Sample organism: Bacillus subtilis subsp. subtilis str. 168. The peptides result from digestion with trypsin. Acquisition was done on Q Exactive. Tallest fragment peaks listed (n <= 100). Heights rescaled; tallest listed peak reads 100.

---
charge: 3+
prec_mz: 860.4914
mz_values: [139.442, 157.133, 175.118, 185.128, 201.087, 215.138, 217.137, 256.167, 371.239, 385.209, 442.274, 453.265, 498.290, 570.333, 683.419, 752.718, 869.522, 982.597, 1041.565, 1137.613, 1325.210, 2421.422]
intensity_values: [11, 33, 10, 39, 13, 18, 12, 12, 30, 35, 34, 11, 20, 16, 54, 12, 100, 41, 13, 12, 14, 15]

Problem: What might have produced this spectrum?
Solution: ALAELPSREGLLSM[Oxidation]LLSVLQAPVR
Estimated confidence: 99%
Alternative assignments: none in contention

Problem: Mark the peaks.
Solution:
a(2) 157.13
y(1) 175.12
b(2) 185.13
internal AE 201.09
b(3) 256.17
y(3) 371.24
b(4) 385.21
y(4) 442.27
b(5) 498.29
y(5) 570.33
y(6) 683.42
y(8) 869.52
y(9) 982.60
b(11) 1137.61

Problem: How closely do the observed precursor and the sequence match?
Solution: By calculation the m/z is 860.4912, which means an error of +0.3 ppm.

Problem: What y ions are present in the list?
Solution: y1, y3, y4, y5, y6, y8 and y9.

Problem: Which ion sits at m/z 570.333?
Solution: mz=570.333; ion=y(5); description=the last 5 residues (QAPVR), charge 1+